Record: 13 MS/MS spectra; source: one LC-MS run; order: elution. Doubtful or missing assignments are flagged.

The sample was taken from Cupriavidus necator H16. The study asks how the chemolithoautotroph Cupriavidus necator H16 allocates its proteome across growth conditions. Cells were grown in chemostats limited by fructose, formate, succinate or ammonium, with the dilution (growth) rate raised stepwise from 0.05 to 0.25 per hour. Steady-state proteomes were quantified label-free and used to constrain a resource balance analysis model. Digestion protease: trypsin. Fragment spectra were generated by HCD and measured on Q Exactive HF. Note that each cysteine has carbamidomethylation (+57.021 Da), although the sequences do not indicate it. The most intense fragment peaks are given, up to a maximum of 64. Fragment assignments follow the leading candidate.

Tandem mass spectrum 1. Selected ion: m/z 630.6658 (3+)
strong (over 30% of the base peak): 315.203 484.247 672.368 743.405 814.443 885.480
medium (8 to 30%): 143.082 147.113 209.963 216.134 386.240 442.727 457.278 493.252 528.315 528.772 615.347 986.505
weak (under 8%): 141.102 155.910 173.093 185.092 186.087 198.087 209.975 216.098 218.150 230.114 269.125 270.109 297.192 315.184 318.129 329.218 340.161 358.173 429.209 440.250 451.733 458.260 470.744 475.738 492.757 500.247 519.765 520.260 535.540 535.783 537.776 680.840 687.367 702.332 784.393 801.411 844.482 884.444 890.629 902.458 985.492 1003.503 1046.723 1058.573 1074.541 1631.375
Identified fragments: no ion series assigned
Peptide: not identified
Precursor neutral mass: 1888.976 Da
Several fragments fit a peptide of similar m/z: SKIESAANTTAAAGSAAAPAK (3+), giving 147.113 (y1), 216.134 (b2), 218.150 (y2), 315.203 (y3), 329.218 (b3), 386.240 (y4), 457.278 (y5), 458.260 (b4), 528.315 (y6), 615.347 (y7), 672.368 (y8), 687.367 (b7), 743.405 (y9), 801.411 (b8), 814.443 (y10), 885.480 (y11), 902.458 (b9), 1003.503 (b10), 1074.541 (b11)

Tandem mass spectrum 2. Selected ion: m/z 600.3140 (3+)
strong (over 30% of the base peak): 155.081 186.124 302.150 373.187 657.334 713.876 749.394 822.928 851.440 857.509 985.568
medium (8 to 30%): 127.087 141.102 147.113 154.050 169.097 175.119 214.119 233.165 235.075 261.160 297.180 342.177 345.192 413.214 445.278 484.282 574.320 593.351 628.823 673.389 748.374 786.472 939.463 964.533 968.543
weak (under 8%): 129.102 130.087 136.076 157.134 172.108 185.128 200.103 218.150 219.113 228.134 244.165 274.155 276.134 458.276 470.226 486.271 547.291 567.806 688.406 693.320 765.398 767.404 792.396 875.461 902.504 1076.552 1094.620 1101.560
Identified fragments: no ion series assigned
Peptide: none found
Precursor neutral mass: 1797.920 Da
Several fragments fit a peptide of similar m/z: NVQALVENLAK (2+), giving 147.113 (y1), 214.119 (b2), 218.150 (y2), 342.177 (b3), 413.214 (b4), 445.278 (y4), 574.320 (y5), 673.389 (y6), 786.472 (y7), 857.509 (y8), 985.568 (y9)

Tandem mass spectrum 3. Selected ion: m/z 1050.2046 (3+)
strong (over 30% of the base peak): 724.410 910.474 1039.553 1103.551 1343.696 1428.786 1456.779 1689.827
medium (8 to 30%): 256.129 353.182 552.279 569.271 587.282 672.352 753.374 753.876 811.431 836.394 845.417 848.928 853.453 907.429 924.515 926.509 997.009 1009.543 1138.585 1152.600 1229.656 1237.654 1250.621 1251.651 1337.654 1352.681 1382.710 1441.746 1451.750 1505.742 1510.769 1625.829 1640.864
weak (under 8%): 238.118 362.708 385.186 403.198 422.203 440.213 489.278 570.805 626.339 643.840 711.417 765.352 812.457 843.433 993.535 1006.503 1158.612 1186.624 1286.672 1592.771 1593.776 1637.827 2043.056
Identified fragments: no ion series assigned
Peptide: not identified
Precursor neutral mass: 3147.592 Da

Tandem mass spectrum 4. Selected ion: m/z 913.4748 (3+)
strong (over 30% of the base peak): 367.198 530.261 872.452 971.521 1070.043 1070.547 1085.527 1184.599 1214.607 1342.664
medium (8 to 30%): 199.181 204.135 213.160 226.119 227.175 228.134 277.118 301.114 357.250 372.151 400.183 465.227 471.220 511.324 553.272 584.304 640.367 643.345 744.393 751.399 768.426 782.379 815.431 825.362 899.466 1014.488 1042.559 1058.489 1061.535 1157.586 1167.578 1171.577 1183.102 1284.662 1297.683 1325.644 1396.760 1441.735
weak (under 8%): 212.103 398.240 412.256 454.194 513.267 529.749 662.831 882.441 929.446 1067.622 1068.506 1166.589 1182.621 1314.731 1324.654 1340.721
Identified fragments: no ion series assigned
Peptide: no confident match
Precursor neutral mass: 2737.403 Da

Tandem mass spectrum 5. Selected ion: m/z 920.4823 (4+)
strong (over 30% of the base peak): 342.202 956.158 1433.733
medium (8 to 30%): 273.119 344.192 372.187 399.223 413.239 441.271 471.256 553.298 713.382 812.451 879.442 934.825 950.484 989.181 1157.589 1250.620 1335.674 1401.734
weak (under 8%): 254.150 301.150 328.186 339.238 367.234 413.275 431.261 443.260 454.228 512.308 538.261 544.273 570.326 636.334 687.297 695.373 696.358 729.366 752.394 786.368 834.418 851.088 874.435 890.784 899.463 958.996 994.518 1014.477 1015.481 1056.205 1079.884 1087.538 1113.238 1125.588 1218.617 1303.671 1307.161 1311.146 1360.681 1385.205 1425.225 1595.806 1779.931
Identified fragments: no ion series assigned
Peptide: unknown
Precursor neutral mass: 3677.900 Da

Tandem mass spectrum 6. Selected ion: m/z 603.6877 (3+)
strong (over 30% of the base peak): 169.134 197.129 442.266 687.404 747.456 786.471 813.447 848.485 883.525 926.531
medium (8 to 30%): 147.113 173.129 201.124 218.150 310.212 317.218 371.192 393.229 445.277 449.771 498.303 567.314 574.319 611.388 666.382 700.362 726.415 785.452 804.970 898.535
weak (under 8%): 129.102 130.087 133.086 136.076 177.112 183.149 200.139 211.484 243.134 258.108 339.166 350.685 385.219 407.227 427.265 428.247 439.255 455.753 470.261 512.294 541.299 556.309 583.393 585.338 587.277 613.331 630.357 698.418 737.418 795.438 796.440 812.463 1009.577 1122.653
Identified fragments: no ion series assigned
Peptide: no reliable match
Precursor neutral mass: 1808.041 Da

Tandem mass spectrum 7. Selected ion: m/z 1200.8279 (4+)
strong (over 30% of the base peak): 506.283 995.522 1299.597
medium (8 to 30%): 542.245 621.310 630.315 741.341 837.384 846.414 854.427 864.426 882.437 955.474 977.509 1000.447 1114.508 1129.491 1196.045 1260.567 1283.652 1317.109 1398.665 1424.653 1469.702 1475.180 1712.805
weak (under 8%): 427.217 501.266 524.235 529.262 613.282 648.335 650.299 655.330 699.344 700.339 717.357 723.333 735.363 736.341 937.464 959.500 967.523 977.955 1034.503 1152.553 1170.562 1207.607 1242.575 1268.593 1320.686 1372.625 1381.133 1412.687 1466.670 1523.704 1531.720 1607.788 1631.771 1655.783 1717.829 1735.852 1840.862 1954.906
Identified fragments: no ion series assigned
Peptide: unknown
Precursor neutral mass: 4799.282 Da

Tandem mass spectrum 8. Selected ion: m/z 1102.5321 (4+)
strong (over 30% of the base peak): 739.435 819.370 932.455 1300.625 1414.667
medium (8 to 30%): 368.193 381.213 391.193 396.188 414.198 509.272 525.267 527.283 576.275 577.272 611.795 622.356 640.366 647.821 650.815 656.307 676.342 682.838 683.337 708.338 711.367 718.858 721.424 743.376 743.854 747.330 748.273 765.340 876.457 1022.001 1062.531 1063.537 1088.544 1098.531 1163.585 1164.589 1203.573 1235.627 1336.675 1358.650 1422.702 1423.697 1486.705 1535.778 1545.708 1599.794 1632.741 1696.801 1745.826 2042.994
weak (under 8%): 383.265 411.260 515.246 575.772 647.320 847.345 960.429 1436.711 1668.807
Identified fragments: no ion series assigned
Peptide: unidentified
Precursor neutral mass: 4406.099 Da

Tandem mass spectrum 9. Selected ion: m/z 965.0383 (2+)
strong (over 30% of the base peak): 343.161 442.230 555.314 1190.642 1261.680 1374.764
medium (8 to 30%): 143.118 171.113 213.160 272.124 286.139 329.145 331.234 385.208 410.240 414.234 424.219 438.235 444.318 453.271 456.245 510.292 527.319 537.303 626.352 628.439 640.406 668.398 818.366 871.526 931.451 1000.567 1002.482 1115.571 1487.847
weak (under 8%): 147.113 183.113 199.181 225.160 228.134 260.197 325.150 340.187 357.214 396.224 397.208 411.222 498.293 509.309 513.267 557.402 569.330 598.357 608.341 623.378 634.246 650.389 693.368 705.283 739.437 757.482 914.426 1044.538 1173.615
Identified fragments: 143.118 (a2), 171.113 (b2), 228.134 (b3), 272.124 (internal GVD), 329.145 (internal QEA), 343.161 (internal AGVD), 385.208 (internal GVDL), 414.234 (a5), 424.219 (b5-H2O), 442.230 (b5), 527.319 (a6), 537.303 (b6-H2O), 555.314 (b6), 1374.764 (y11), 1487.847 (y12)
Peptide: VAGVDLFDRLLQEAARR [uncertain]
Precursor neutral mass: 1928.062 Da

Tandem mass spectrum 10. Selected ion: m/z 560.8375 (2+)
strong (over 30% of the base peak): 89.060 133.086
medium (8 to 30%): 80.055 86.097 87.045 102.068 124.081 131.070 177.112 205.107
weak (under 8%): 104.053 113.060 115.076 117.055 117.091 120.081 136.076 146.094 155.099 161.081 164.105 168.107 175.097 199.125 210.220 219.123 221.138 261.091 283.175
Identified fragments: no ion series assigned
Peptide: no peptide assigned
Precursor neutral mass: 1119.660 Da

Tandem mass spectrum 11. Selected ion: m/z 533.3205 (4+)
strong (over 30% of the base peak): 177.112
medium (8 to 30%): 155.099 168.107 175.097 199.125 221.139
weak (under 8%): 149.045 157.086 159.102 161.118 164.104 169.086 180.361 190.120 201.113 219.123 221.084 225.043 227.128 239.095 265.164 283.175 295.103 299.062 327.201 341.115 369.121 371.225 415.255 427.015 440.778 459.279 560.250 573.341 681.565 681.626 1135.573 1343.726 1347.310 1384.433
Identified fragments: no ion series assigned
Peptide: no confident match
Precursor neutral mass: 2129.253 Da

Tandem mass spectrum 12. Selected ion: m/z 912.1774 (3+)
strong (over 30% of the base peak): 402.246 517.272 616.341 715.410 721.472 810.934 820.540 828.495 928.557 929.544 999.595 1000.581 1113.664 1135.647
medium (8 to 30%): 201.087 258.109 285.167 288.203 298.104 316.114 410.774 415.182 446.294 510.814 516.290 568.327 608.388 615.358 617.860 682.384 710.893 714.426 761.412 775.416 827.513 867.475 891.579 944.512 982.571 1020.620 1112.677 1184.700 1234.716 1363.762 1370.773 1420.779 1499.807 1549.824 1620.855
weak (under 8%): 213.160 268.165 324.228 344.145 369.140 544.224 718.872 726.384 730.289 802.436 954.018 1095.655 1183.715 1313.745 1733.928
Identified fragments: no ion series assigned
Peptide: unidentified
Precursor neutral mass: 2733.510 Da

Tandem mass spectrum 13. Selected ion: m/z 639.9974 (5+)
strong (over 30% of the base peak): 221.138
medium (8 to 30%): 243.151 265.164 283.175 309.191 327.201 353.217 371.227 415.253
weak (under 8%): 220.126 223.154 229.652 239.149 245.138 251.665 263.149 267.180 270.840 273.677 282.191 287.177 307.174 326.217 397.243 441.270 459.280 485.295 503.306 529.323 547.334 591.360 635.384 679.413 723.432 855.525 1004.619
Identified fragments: no ion series assigned
Peptide: no peptide assigned
Precursor neutral mass: 3194.951 Da